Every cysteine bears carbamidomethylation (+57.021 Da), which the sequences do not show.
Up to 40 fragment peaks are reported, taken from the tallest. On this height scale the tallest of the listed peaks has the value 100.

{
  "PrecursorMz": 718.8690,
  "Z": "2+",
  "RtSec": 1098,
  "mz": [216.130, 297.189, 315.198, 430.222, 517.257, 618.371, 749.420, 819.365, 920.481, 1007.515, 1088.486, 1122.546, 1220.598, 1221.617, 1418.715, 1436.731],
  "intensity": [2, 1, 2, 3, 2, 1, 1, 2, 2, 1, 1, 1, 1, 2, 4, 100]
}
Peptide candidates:
  SKVDSGNMTSVLAK (90%)
Molecular formula: C59H105N17O22S
Monoisotopic mass: 1435.7341 Da
Intensity explained: 96%
Backbone bonds with an ion: 6 of 13
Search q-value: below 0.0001
Order not fixed by the main ion series: S1-K2, G6-N7, T9-K14
Annotation: 618.37 y6, 749.42 y7, 920.48 y9, 1007.52 y10, 1122.55 y11, 1221.62 y12, 216.13 b2, 315.20 b3, 430.22 b4, 517.26 b5, 819.37 b8, 297.19 b3-H2O, 1088.49 b11-H2O, 1436.73 prec

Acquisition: The digesting enzyme was trypsin.